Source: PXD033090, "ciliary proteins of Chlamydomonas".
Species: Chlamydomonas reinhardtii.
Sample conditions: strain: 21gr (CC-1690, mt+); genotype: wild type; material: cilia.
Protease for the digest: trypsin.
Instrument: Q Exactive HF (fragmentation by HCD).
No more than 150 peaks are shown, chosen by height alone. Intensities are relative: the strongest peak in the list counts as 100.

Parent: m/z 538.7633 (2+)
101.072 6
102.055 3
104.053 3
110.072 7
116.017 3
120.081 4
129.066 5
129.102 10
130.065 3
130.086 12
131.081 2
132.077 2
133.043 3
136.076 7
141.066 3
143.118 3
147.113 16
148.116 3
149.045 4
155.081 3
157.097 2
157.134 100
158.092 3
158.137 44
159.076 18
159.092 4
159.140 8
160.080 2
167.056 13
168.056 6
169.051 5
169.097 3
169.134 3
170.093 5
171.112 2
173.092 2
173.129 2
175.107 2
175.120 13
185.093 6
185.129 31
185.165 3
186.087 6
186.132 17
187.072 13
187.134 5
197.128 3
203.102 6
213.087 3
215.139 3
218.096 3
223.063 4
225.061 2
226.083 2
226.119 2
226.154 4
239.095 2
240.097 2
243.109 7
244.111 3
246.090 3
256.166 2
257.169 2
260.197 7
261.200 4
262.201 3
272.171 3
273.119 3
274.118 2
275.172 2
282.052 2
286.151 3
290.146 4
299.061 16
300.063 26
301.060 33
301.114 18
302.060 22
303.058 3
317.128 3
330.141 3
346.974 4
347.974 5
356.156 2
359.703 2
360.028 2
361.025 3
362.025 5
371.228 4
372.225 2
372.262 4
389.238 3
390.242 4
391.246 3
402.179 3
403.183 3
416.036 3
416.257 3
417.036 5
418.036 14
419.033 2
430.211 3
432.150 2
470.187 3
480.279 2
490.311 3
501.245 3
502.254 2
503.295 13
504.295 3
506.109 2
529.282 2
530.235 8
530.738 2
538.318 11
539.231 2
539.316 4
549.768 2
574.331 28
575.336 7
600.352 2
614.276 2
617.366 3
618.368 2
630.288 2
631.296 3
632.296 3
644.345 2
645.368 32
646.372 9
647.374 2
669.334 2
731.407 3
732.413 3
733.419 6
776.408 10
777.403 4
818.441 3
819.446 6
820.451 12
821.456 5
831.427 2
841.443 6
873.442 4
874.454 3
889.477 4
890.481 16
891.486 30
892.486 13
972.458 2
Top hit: DANMAASLQR
Probability correct: 99%
Lower-ranked matches: none in contention
Elemental formula: C42H73N15O16S
Monoisotopic mass: 1075.5080 Da
Mass error: +3.7 ppm
Share of listed intensity explained: 19%
Protein: Flagellar associated protein (CHLRE_03g171900v5, A0A2K3DX53)
Marked peaks:
y1	175.120
y3	416.257
y4	503.295
y5	574.331
y6	645.368
y7	776.408
b2	187.072
b3	301.114
b4	432.150
y1-NH3	158.092
y2-NH3	286.151
a2	159.076
a3	273.119
int(ANM)	317.128
imm. Q	101.072
imm. M	104.053
a2 iso1	160.080
y4 iso1	504.295
y5 iso1	575.336
y6 iso1	646.372
y6 iso2	647.374